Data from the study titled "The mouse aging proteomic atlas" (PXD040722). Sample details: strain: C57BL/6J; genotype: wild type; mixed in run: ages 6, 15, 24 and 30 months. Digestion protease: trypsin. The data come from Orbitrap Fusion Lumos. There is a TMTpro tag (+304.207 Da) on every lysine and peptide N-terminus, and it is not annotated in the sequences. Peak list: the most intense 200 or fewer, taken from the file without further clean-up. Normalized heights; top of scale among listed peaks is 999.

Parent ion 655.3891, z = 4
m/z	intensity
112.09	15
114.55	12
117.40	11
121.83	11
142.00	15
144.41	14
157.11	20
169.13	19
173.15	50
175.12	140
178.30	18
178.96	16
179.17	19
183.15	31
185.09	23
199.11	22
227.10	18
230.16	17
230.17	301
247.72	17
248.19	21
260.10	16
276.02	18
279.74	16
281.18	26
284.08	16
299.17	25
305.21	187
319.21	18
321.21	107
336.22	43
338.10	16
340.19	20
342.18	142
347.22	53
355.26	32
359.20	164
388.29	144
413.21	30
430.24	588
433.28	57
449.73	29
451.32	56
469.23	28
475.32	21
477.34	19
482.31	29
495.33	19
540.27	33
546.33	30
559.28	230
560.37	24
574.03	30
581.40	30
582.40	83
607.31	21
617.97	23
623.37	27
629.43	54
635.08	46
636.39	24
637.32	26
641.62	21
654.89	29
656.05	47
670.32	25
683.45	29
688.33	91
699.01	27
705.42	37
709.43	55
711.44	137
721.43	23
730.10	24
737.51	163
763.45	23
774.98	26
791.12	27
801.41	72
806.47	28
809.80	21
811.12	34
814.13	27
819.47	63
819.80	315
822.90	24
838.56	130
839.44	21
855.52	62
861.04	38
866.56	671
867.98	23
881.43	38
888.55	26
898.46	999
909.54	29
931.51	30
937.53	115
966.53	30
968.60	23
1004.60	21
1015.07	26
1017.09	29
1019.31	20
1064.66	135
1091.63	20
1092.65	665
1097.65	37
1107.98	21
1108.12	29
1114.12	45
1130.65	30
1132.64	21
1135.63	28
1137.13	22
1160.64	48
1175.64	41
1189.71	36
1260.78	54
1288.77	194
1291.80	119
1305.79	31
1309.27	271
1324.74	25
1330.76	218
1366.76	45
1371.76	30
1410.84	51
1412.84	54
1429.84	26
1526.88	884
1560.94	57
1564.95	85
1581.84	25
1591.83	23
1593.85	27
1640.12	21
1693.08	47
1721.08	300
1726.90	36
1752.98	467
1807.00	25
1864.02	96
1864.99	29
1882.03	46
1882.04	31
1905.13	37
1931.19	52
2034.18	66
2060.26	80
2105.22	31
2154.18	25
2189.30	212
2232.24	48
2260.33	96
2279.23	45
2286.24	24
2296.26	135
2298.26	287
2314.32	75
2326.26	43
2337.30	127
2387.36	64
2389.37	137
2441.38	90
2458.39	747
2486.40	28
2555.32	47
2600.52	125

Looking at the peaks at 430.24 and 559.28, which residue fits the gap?
Observed difference: 129.04. Matching residue: glutamate (E). Residue mass: 129.04.

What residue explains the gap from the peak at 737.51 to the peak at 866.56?
Observed difference: 129.05. Matching residue: glutamate (E). Residue mass: 129.04.

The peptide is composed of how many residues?
A total of 15 residues.

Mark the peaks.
[(175.12, "y1"), (359.20, "y3"), (430.24, "y4"), (559.28, "y5"), (688.33, "y6"), (801.41, "y7"), (898.46, "y8"), (449.73, "y8²⁺"), (1330.76, "y9"), (1429.84, "y10"), (1526.88, "y11"), (1752.98, "y13"), (1882.03, "y14"), (737.51, "b1"), (866.56, "b2"), (482.31, "b3²⁺"), (1092.65, "b4"), (1189.71, "b5"), (1288.77, "b6"), (1721.08, "b7"), (861.04, "b7²⁺"), (2060.26, "b10"), (2189.30, "b11"), (2260.33, "b12"), (157.11, "y1-H2O"), (342.18, "y3-NH3"), (413.21, "y4-NH3"), (670.32, "y6-H2O"), (881.43, "y8-NH3"), (819.47, "y12-H2O²⁺"), (867.98, "y13-H2O²⁺"), (1864.02, "y14-H2O"), (1864.99, "y14-NH3"), (838.56, "a2"), (1064.66, "a4"), (1260.78, "a6"), (1693.08, "a7"), (185.09, "internal-PS"), (199.11, "internal-EP-CO"), (227.10, "internal-EP"), (340.19, "internal-PLE"), (469.23, "internal-PLEE"), (540.27, "internal-PLEEA"), (629.43, "internal-PVK"), (637.32, "internal-PLEEAP"), (855.52, "internal-PEPVK"), (968.60, "internal-PVKPLE"), (112.09, "R-NH3 immonium"), (305.21, "intact tag")]

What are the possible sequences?
* KEPEPVKPLEEAPSR (99%)

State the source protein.
Protein phosphatase 1 regulatory subunit 3A (Ppp1r3a, Q99MR9), residues 237 to 251.

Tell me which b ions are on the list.
b1, b2, b3, b4, b5, b6, b7, b10, b11 and b12.

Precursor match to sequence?
By calculation the m/z is 655.3888, which means an error of +0.5 ppm.

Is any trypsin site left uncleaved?
The sequence shows 1: after K1.